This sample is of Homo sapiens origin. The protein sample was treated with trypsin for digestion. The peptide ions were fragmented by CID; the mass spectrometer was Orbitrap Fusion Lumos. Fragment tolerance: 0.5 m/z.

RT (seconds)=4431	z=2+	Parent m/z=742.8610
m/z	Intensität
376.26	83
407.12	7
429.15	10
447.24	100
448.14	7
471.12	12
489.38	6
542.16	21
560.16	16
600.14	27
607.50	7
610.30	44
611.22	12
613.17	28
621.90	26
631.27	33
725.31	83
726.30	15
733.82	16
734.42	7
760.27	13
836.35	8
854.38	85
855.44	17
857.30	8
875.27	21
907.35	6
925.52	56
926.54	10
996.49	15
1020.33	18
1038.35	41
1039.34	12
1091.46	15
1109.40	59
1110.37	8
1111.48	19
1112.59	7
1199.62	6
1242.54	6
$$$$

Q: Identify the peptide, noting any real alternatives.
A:
#1 EIMDAAEDYAK(tmt), 0.99

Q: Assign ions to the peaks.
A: y1 = 376.26, y2 = 447.24, y2 isotope = 448.14, b4-H2O = 471.12, b5-H2O = 542.16, b5 = 560.16, y3 = 610.30, y3 isotope = 611.22, b6-H2O = 613.17, y9++ = 621.90, b6 = 631.27, y4 = 725.31, y4 isotope = 726.30, prec-H2O++ = 733.82, b7 = 760.27, y5-H2O = 836.35, y5 = 854.38, y5 isotope = 855.44, b8-H2O = 857.30, b8 = 875.27, y6-H2O = 907.35, y6 = 925.52, y6 isotope = 926.54, y7 = 996.49, b9-H2O = 1020.33, b9 = 1038.35, b9 isotope = 1039.34, b10-H2O = 1091.46, b10 = 1109.40, b10 isotope = 1110.37, y8 = 1111.48, y8 isotope = 1112.59, y9 = 1242.54

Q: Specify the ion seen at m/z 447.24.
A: The peak at m/z 447.24 belongs to y2, i.e. the last 2 residues (AK), charge 1+.